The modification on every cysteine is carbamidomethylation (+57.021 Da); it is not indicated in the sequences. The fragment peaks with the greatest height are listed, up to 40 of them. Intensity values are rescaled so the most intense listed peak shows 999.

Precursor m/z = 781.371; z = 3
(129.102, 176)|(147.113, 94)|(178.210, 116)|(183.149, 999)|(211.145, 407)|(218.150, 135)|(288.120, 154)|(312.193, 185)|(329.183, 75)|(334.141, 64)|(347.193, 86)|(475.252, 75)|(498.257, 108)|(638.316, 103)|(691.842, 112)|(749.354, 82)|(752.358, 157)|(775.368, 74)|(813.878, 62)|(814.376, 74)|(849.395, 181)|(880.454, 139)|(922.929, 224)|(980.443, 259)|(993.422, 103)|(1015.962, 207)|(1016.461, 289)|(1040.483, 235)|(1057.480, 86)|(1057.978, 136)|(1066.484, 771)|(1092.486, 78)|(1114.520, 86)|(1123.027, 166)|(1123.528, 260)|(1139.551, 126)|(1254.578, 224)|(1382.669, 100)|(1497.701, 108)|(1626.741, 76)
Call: PLTADFAEDKDVCKNYQEAK
P(correct): 99%
Other contenders: nothing close
Mods: only the fixed ones | Elemental formula: C101H156N26O36S | Cleavages seen: 19 of 19 | Stretches of unproven order: none
Fragment matches: 183.149: a_2; 1066.484: y_18++; 211.145: b_2; 1016.461: y_17++ M+1; 1123.528: y_19++ M+1; 980.443: y_16++; 1040.483: y_8; 922.929: y_15++; 1254.578: y_10; 1015.962: y_17++; 312.193: b_3; 849.395: y_14++; 129.102: y_1-H2O; 1123.027: y_19++; 752.358: y_6; 288.120: internal-TAD; 880.454: y_7; 1057.978: y_18-NH3++; 218.150: y_2; 1139.551: y_9; 691.842: y_11++; 1497.701: y_12; 498.257: b_5; 638.316: y_5; 1382.669: y_11; 147.113: y_1; 1114.520: y_19-NH3++; 347.193: y_3; 1057.480: y_18-H2O++; 749.354: y_12++; 1626.741: y_13; 475.252: y_4; 329.183: y_3-H2O; 775.368: p-H2O+++; 814.376: y_13++ M+1; 334.141: internal-ADF; 813.878: y_13++

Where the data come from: The specimen is from Borreliella burgdorferi. The sample: run type: fraction series; strain: B31-5A4; extract: total proteome, high pH reversed-phase fractionation; fraction: fraction 13.